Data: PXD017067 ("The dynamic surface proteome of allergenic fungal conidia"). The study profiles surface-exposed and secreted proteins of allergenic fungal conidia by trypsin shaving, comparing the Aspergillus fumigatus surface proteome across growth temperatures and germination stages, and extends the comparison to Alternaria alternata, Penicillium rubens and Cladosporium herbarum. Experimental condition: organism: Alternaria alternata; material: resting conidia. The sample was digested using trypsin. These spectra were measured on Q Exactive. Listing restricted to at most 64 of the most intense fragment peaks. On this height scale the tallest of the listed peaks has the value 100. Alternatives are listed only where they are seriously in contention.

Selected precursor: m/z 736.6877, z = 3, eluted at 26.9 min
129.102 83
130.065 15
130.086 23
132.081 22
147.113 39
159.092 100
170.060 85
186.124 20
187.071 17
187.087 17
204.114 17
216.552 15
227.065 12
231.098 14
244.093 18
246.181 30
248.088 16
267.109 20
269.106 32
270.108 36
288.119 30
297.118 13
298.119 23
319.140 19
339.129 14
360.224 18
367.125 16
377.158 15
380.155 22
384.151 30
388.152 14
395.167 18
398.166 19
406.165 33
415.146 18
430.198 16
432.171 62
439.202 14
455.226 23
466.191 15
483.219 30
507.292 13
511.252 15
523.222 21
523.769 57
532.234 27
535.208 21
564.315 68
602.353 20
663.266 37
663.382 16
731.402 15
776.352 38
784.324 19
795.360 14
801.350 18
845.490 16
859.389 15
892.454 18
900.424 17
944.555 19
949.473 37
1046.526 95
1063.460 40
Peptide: MHHEQLTEGVPGDNVGFNVK (99%)
Modified residues: none | Elemental formula: C95H146N28O31S | Calculated monoisotopic mass: 2207.0430 Da | Explained intensity: 58% | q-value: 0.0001 | Neutral mass: 2207.041 Da | Order not shown by the fragments: M1-H2, E8-G9, D13-N14
Interpreted peaks:
129.102 83 y1-H2O
130.065 15 unknown
130.086 23 y1-NH3
132.081 22 unknown
147.113 39 y1
159.092 100 unknown
170.060 85 unknown
186.124 20 unknown
187.071 17 internal EG
187.087 17 unknown
204.114 17 unknown
216.552 15 unknown
227.065 12 unknown
231.098 14 internal TE
244.093 18 unknown
246.181 30 y2
248.088 16 unknown
267.109 20 internal HE
269.106 32 b2
270.108 36 internal PGD
288.119 30 internal TEG
297.118 13 unknown
298.119 23 unknown
319.140 19 internal GFN
339.129 14 unknown
360.224 18 y3
367.125 16 unknown
377.158 15 internal HEQ-H2O
380.155 22 unknown
384.151 30 internal PGDN
388.152 14 b3-H2O
395.167 18 internal HEQ
398.166 19 unknown
406.165 33 b3
415.146 18 unknown
430.198 16 b7-H2O 2+
432.171 62 unknown
439.202 14 b7 2+
455.226 23 unknown
466.191 15 unknown
483.219 30 internal PGDNV
507.292 13 y4
511.252 15 unknown
523.222 21 unknown
523.769 57 y10 2+
532.234 27 b9 2+
535.208 21 b4
564.315 68 y5
602.353 20 unknown
663.266 37 b5
663.382 16 y6
731.402 15 unknown
776.352 38 b6
784.324 19 unknown
795.360 14 unknown
801.350 18 unknown
845.490 16 unknown
859.389 15 b7-H2O
892.454 18 y8
900.424 17 unknown
944.555 19 unknown
949.473 37 y9
1046.526 95 y10
1063.460 40 b9